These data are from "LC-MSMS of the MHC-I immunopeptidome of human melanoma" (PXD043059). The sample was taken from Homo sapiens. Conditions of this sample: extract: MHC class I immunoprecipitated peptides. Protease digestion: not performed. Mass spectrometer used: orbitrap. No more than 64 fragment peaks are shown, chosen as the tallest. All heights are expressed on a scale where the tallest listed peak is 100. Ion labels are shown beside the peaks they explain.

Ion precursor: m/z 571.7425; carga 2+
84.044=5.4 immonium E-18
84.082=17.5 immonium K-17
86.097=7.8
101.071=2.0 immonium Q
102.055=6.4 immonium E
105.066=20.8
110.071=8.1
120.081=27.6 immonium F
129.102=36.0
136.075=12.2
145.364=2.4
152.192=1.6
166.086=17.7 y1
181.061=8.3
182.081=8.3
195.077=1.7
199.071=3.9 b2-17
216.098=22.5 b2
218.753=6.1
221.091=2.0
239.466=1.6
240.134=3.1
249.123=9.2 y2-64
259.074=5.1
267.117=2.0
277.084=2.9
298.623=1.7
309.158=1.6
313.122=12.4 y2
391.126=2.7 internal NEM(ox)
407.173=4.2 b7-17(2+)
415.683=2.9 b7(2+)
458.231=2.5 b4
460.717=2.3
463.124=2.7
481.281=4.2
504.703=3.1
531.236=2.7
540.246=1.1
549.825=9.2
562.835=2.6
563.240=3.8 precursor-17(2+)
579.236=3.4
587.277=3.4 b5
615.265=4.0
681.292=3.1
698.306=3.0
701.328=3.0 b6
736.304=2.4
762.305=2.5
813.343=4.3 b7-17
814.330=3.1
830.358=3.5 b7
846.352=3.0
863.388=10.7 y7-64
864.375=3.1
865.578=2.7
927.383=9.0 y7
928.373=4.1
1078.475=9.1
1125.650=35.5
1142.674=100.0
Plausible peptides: {"SQKNENEM(ox)F": "99%"}
Modifications: oxidation on M8 | Molecular formula: C46H71N13O19S | Calculated mass: 1141.4710 Da | Mass error: -0.5 ppm | Intensity explained: 34% | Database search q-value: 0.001 | Protein: V-type proton ATPase 116 kDa subunit a 1 (ATP6V0A1, Q93050) | Stretches of unproven order: S1-Q2, K3-N4